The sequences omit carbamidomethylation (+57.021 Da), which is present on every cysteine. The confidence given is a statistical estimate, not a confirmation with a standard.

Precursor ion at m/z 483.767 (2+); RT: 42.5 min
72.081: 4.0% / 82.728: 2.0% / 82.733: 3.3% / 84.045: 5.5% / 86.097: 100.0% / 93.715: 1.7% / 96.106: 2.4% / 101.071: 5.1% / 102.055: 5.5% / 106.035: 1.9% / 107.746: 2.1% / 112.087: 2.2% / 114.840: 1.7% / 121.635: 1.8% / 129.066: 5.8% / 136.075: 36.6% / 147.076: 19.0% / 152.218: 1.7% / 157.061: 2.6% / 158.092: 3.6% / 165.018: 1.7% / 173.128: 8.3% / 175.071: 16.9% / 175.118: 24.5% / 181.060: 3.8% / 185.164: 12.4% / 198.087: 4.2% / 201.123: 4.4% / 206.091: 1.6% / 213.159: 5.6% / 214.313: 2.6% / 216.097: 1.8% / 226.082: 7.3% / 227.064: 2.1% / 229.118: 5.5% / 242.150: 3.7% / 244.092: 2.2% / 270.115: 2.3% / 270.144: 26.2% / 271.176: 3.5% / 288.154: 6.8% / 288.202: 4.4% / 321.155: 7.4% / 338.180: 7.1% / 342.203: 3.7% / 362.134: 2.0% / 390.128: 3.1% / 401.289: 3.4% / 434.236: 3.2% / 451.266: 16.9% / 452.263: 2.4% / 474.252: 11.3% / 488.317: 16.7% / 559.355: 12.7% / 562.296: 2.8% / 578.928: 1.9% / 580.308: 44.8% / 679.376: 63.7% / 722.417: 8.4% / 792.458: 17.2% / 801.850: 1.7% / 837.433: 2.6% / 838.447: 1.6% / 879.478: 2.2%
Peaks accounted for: 175.118 is y1 +R; 338.180 is y2 +Y; 451.266 is y3 +L; 580.308 is y4 +E; 679.376 is y5 +V; 792.458 is y6 +I; 175.071 is b2 +SS; 288.154 is b3 +I; 158.092 is y1-NH3; 321.155 is y2-NH3; 434.236 is y3-NH3; 562.296 is y4-H2O; 157.061 is b2-H2O; 270.144 is b3-H2O; 147.076 is a2; 173.128 is int(SI-CO); 185.164 is int(IV-CO); 201.123 is int(SI); 213.159 is int(IV); 229.118 is int(VE); 342.203 is int(IVE); 72.081 is imm V; 84.045 is imm E-H2O; 86.097 is imm L/I; 102.055 is imm E; 112.087 is imm R-NH3; 136.075 is imm Y
What it could be:
- SSIVELYR, probability 0.99
PTMs: none; Formula: C43H71N11O14; Calculated mass: 965.5182 Da; Intensity explained: 76%; Species: Aspergillus brasiliensis; Precursor neutral mass: 965.519 Da; Residues whose order the peaks leave open: none

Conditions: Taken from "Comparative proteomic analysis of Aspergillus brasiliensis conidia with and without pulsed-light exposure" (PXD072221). The analysed material came from Aspergillus brasiliensis CBS 101740. Experimental condition: strain: CBS 101740; material: conidia; treatment: untreated control; dose: 0 J/cm2. Peptides were generated by digestion with trypsin. Source instrument: Q Exactive HF.